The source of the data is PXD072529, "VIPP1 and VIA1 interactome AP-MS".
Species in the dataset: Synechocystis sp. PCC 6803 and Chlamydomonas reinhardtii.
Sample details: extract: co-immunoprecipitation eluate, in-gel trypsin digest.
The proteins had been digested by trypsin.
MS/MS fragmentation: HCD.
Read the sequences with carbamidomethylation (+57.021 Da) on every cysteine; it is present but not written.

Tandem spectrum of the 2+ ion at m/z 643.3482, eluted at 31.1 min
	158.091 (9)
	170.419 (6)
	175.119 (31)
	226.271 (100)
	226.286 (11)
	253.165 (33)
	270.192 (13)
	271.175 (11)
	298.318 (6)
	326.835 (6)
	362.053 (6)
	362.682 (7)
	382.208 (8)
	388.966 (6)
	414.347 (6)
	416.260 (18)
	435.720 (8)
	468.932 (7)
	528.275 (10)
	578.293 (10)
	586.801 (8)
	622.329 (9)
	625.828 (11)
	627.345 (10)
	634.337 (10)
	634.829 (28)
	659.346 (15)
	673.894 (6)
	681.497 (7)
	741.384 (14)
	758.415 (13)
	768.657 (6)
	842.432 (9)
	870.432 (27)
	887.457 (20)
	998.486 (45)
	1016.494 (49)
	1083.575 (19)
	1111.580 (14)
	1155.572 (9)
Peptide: LREEVNEQIR (99%)
Modifications: none
Formula: C53H92N18O19
Calculated monoisotopic mass: 1284.6786 Da
Explained intensity: 70%
Cleavages seen: 9 of 9
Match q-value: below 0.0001
Precursor neutral mass: 1284.682 Da
Order not shown by the fragments: none
Assignments: y_1 175.12; y_3 416.26; y_5 659.35; y_6 758.42; y_7 887.46; y_8 1016.49; y_9^2+ 586.80; b_2 270.19; b_4 528.28; b_5 627.35; b_6 741.38; b_7 870.43; b_7^2+ 435.72; b_8 998.49; b_9 1111.58; y_1-NH3 158.09; y_2-NH3 271.18; y_9-NH3 1155.57; y_9-NH3^2+ 578.29; b_2-NH3 253.17; b_3-NH3 382.21; b_6-NH3^2+ 362.68; a_7 842.43; a_9 1083.58; p-H2O^2+ 634.34; p-NH3^2+ 634.83